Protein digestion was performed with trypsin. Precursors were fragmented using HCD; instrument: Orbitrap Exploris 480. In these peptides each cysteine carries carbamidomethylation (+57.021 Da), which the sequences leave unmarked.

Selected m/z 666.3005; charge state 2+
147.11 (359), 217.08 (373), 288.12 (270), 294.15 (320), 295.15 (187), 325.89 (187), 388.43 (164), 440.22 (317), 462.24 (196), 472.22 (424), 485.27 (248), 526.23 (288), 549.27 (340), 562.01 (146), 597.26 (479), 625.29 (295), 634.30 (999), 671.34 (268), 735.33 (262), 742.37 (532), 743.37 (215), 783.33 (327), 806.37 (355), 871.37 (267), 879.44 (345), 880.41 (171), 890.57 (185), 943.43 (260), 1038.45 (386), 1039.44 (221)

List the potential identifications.
- TDATHAADSPAM[Oxidation]K	99%

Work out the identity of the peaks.
147.11 = y1, 217.08 = b2, 288.12 = b3, 294.15 = y2, 440.22 = y9-CH4SO++, 462.24 = y4, 472.22 = y9++, 485.27 = y5-CH4SO, 526.23 = b5, 549.27 = y5, 597.26 = b6, 634.30 = p-CH4SO++, 671.34 = y7-CH4SO, 735.33 = y7, 742.37 = y8-CH4SO, 783.33 = b8, 806.37 = y8, 879.44 = y9-CH4SO, 943.43 = y9, 1038.45 = b11

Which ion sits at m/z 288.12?
It is b3 at m/z 288.12: the first 3 residues (TDA), charge 1+.

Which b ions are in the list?
b2, b3, b5, b6, b8 and b11.

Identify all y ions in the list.
y1, y2, y4, y5, y7, y8 and y9.

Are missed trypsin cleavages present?
No missed cleavages.